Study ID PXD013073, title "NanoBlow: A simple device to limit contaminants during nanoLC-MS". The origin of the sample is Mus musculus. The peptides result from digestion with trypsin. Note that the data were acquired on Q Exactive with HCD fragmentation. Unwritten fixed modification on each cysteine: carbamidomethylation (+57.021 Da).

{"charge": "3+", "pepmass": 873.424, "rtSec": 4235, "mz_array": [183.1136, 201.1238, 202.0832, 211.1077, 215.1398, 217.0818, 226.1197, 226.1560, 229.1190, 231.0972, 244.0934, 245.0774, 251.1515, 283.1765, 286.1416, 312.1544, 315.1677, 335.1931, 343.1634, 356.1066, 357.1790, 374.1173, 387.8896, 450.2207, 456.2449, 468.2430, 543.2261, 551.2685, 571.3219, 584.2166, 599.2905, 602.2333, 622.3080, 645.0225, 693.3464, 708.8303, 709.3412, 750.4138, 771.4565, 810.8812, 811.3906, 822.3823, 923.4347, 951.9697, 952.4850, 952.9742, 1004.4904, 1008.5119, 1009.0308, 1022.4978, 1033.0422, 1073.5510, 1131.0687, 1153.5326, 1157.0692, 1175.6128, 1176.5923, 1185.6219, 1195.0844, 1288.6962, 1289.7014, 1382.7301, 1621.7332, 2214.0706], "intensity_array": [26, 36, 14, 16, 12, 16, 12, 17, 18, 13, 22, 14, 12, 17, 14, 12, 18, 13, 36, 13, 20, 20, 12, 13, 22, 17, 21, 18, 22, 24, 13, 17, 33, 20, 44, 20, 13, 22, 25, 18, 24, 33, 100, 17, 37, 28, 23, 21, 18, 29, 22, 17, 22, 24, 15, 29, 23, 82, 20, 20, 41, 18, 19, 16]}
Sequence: EVEDELGPKPQ(+0.98)LEMVTEAATDTSK (fair); EVEDELGPKPQLEMVTEAATDTSK selected as M+1 (speculative)
Species: Mus musculus | Neutral mass: 2617.250 Da
Fragment matches under the best match:
* 335.19 = y3
* 450.22 = y4
* 551.27 = y5
* 622.31 = y6
* 693.35 = y7
* 822.38 = y8
* 923.43 = y9
* 1022.50 = y10
* 1153.53 = y11
* 1621.73 = y15
* 811.39 = y15^2
* 952.49 = y18^2
* 1009.03 = y19^2
* 1073.55 = y20^2
* 1131.07 = y21^2
* 229.12 = b2
* 602.23 = b5
* 1004.49 = y10-H2O
* 211.11 = b2-H2O
* 584.22 = b5-H2O
* 201.12 = a2
* 283.18 = GPK internal